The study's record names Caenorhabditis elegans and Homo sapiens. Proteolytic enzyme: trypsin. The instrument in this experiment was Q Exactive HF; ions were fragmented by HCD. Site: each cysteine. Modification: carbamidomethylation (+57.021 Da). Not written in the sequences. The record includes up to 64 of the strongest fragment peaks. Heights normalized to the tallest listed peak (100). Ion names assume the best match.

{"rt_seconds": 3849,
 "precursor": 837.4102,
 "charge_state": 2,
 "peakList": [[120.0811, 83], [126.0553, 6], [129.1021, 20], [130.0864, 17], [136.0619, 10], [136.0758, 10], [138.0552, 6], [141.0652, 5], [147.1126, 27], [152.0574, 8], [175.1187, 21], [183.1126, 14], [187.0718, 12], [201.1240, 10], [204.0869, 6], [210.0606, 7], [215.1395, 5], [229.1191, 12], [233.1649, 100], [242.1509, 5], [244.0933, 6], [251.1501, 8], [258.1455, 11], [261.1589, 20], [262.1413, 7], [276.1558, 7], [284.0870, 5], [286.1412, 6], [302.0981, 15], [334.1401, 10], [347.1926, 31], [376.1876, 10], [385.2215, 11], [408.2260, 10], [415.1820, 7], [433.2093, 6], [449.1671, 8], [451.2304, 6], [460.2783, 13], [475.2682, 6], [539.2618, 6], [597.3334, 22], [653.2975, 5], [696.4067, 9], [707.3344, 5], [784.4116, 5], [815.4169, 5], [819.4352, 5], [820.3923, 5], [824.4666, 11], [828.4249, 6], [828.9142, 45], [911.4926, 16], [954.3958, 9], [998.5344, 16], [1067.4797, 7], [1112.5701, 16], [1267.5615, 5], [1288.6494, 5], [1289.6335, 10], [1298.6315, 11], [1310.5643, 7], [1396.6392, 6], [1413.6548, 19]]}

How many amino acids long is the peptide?
Length: 16 residues.

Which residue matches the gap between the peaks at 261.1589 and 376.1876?
The interval measures 115.0287 and matches aspartate (D), residue mass 115.0269.

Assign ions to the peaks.
120.0811 immonium F
129.1021 y1-H2O
130.0864 y1-NH3
147.1126 y1
187.0718 GE internal
201.1240 ID-CO internal
229.1191 ID internal
233.1649 a2
244.0933 EN internal
251.1501 HI internal
258.1455 y2-H2O
261.1589 b2
276.1558 y2
284.0870 DGE-H2O internal
286.1412 IDG internal
302.0981 DGE internal
347.1926 y3
376.1876 b3
415.1820 IDGE internal
433.2093 b4
451.2304 HIAE internal
460.2783 y4
597.3334 y5
696.4067 y6
707.3344 y14 2+
824.4666 y8
911.4926 y9
998.5344 y10
1112.5701 y11
1298.6315 y13
1396.6392 y14-NH3
1413.6548 y14

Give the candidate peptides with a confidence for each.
{"FIDGENSSGAVHIAEK": 0.99}

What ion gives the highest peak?
m/z 233.1649 is identified as a2, representing the first 2 residues (FI), charge 1+, minus CO.

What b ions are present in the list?
b2, b3 and b4.

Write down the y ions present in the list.
y1, y2, y3, y4, y5, y6, y8, y9, y10, y11, y13 and y14.